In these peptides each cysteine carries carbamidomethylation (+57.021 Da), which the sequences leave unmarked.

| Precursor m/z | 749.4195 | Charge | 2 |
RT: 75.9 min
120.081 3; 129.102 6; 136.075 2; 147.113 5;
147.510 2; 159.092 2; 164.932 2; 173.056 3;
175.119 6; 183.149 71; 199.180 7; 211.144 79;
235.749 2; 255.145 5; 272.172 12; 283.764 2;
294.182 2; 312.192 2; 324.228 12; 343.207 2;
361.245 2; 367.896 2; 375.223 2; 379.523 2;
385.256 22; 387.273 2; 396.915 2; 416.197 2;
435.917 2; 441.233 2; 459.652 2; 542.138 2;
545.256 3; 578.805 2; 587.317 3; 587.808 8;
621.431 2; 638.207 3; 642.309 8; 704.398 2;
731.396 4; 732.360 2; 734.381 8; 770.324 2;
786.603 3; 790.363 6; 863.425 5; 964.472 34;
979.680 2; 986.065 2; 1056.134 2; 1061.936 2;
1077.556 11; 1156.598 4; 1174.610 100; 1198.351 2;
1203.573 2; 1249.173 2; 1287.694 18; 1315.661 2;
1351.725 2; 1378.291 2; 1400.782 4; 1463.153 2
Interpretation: PILPITEFSDIPR, probability 99%
Mods: none
Molecular formula: C70H112N16O20
Intensity explained: 80%
Backbone bonds with an ion: 11 of 12
Protein: Lamina-associated polypeptide 2, isoforms beta/gamma (TMPO, P42167)
Species: Homo sapiens
Peak annotations: 1174.610 -> y10+; 211.144 -> b2+; 183.149 -> a2+; 964.472 -> y8+; 385.256 -> y3+; 1287.694 -> y11+; 324.228 -> b3+; 272.172 -> y2+; 1077.556 -> y9+; 587.808 -> y10++; 734.381 -> y6+; 175.119 -> y1+; 863.425 -> y7+; 255.145 -> y2-NH3+; 1156.598 -> y10-H2O+; 1400.782 -> y12+; 120.081 -> imm. F; 587.317 -> y5+; 441.233 -> internal PITE; 578.805 -> y10-H2O++; 312.192 -> internal PIT; 294.182 -> internal PIT-H2O

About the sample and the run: Sample species: Homo sapiens. Sample conditions: clinical group: histologically normal; time: adult; material: CD4+ T cells; extract: basic reversed-phase peptide fractionation; method: basic reversed-phase fractionation, LTQ Orbitrap Elite; fraction: 17. The peptide ions were fragmented by HCD.